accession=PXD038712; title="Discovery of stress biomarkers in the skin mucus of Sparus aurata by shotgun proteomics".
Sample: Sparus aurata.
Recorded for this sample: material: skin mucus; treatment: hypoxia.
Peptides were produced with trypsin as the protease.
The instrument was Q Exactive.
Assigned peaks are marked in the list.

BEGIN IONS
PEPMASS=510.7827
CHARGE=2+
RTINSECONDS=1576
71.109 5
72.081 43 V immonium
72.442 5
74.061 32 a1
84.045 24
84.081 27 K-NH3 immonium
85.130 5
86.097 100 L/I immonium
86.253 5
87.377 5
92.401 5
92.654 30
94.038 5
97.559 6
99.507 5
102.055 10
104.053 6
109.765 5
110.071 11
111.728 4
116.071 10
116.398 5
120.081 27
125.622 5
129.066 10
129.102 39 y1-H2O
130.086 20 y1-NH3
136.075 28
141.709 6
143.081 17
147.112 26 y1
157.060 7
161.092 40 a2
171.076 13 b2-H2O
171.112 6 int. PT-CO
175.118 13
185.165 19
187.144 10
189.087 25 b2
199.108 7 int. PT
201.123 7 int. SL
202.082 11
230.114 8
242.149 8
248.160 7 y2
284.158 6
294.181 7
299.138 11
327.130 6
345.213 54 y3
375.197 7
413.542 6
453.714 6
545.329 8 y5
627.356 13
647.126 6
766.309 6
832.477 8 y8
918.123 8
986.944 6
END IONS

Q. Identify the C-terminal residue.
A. Lysine (K).

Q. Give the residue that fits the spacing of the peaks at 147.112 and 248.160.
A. The residue matching the gap of 101.048 is threonine (T), residue mass 101.048.

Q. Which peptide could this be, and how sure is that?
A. TSSSLTVPTK (99%)